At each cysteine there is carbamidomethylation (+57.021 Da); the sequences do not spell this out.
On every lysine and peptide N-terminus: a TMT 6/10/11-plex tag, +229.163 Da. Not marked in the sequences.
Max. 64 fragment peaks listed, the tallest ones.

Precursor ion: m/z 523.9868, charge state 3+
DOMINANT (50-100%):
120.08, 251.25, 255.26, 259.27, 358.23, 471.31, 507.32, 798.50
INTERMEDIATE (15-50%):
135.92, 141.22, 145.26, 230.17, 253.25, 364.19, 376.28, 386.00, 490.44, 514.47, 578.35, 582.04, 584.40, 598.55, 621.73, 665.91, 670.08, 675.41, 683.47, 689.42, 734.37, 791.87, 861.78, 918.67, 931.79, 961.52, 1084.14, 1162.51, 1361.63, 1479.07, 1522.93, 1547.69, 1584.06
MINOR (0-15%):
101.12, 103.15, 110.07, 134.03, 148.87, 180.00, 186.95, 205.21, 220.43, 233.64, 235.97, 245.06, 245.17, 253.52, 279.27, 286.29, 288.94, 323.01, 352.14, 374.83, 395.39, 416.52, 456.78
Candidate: QLIVDPPAMK
Probability: 99%
Mods: only the fixed ones; Elemental formula: C66[13C]8H126N14[15N]2O18S; Precursor error: +1.3 ppm; Intensity explained: 29%; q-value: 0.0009; Measured neutral mass: 1568.939 Da; Stretches of unproven order: none
Peak identities: intact tag 230.17, b1 358.23, y1 376.28, b2 471.31, y2 507.32, y3 578.35, b3 584.40, y4 675.41, b4 683.47, b5 798.50

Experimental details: Species of origin: Mytilus galloprovincialis. Conditions of this sample: run type: fraction series; material: hemocytes; tmt mix: 5 control and 5 Vibrio splendidus infected pools; fraction: high pH fraction 6. For digestion, trypsin was used. Instrument of acquisition: LTQ Orbitrap Elite.